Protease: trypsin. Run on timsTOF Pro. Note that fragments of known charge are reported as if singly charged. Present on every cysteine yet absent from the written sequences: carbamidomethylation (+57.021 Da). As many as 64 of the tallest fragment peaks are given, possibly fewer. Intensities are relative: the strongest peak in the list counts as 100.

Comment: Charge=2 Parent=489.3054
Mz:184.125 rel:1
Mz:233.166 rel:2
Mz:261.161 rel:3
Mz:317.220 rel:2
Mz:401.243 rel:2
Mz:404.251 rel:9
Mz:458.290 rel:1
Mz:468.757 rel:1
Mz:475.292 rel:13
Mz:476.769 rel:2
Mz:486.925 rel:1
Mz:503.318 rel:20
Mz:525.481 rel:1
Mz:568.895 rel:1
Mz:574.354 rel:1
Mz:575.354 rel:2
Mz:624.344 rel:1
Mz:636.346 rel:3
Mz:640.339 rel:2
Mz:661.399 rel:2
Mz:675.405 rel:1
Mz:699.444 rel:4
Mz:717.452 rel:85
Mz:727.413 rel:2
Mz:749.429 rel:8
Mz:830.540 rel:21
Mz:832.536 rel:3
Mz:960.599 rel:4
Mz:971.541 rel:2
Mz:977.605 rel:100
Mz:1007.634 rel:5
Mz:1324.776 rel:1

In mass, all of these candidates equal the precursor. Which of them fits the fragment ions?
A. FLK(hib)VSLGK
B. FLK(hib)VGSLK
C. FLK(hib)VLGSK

Answer: A, FLK(hib)VSLGK.

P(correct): 0.90
Interpreted peaks:
y3 317.220
y4 404.251
y5 503.318
y6 717.452
y7 830.540
b2 261.161
b3 475.292
b4 574.354
b5 661.399
y6-H2O 699.444
a2 233.166
precursor 977.605
int(K(hib)VS) 401.243